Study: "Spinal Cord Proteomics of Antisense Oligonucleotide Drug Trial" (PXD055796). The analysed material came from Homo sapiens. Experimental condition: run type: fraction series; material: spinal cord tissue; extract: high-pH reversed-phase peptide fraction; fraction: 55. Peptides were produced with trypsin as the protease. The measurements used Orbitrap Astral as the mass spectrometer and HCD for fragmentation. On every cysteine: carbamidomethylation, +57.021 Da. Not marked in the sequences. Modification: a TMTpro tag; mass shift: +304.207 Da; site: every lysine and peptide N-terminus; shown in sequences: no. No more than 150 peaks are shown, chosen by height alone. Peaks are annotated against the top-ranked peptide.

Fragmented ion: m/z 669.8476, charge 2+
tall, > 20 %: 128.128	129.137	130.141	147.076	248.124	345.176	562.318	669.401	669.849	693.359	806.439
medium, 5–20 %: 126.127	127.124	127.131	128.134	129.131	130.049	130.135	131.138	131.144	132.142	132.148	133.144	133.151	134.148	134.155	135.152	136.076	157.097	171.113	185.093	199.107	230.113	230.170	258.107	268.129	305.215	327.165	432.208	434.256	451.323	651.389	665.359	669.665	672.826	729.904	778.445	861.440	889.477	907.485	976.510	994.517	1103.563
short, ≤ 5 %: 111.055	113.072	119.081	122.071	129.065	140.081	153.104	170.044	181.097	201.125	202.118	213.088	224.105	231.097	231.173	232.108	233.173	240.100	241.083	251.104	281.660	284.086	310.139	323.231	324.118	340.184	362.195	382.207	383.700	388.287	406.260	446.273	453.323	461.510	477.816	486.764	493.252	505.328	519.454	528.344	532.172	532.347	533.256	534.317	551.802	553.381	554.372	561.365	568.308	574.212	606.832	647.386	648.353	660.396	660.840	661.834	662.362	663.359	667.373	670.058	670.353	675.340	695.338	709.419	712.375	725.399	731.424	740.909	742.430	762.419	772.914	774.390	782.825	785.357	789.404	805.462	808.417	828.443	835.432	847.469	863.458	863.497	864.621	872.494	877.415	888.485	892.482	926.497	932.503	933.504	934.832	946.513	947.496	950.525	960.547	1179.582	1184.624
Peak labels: 147.076 is y1 +Q | 248.124 is y2 +T | 345.176 is y3 +P | 432.208 is y4 +S | 533.256 is y5 +T | 434.256 is b1 +E | 562.318 is b2 +Q | 693.359 is b3 +M | 806.439 is b4 +L | 907.485 is b5 +T | 994.517 is b6 +S | 129.065 is y1-H2O | 230.113 is y2-H2O | 231.097 is y2-NH3 | 327.165 is y3-H2O | 675.340 is b3-H2O | 789.404 is b4-NH3 | 889.477 is b5-H2O | 976.510 is b6-H2O | 406.260 is a1 | 534.317 is a2 | 665.359 is a3 | 778.445 is a4 | 660.840 is p-H2O++ | 669.849 is p++ | 157.097 is int. SP-CO | 171.113 is int. PT-CO | 181.097 is int. PT-H2O | 185.093 is int. SP | 199.107 is int. PT | 305.215 is whole tag | 126.127 is reporter | 127.124 is reporter | 127.131 is reporter | 128.128 is reporter | 128.134 is reporter | 129.131 is reporter | 129.137 is reporter | 130.135 is reporter | 130.141 is reporter | 131.138 is reporter | 131.144 is reporter | 132.142 is reporter | 132.148 is reporter | 133.144 is reporter | 133.151 is reporter | 134.148 is reporter | 134.155 is reporter | 135.152 is reporter | 670.353 is p++ isotope
ID: EQMLTSPTQ 99%
Calculated monoisotopic mass: 1337.6822 Da | Explained intensity: 68% | Order not shown by the fragments: none